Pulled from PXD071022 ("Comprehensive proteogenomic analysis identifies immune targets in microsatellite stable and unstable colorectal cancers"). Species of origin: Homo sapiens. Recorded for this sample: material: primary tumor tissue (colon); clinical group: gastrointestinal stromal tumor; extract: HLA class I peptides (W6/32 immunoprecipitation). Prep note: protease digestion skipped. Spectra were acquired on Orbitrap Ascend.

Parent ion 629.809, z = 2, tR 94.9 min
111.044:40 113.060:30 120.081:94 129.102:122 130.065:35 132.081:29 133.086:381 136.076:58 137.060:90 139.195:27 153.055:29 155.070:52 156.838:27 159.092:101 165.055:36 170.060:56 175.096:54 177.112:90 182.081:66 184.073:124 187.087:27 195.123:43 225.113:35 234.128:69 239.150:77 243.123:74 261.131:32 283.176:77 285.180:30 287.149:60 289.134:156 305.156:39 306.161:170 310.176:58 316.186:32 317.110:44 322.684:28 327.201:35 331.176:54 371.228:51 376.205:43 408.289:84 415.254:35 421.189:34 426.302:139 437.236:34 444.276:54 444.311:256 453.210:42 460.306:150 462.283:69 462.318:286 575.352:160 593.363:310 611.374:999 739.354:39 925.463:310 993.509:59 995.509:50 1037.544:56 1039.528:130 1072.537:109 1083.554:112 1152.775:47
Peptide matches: {"WFSVSNDLKY": "99%"}
Molecular formula: C60H83N13O17; Share of listed intensity explained: 16%
Assignments:
111.044 40 unknown
113.060 30 unknown
120.081 94 imm F
129.102 122 unknown
130.065 35 unknown
132.081 29 unknown
133.086 381 unknown
136.076 58 imm Y
137.060 90 unknown
139.195 27 unknown
153.055 29 unknown
155.070 52 unknown
156.838 27 unknown
159.092 101 imm W
165.055 36 unknown
170.060 56 unknown
175.096 54 unknown
177.112 90 unknown
182.081 66 y1
184.073 124 unknown
187.087 27 unknown
195.123 43 unknown
225.113 35 unknown
234.128 69 unknown
239.150 77 unknown
243.123 74 unknown
261.131 32 unknown
283.176 77 unknown
285.180 30 unknown
287.149 60 unknown
289.134 156 unknown
305.156 39 unknown
306.161 170 a2
310.176 58 y2
316.186 32 unknown
317.110 44 unknown
322.684 28 unknown
327.201 35 unknown
331.176 54 unknown
371.228 51 unknown
376.205 43 unknown
408.289 84 unknown
415.254 35 unknown
421.189 34 b3
426.302 139 unknown
437.236 34 unknown
444.276 54 unknown
444.311 256 unknown
453.210 42 unknown
460.306 150 unknown
462.283 69 unknown
462.318 286 unknown
575.352 160 unknown
593.363 310 unknown
611.374 999 unknown
739.354 39 y6
925.463 310 y8
993.509 59 unknown
995.509 50 unknown
1037.544 56 unknown
1039.528 130 unknown
1072.537 109 y9
1083.554 112 unknown
1152.775 47 unknown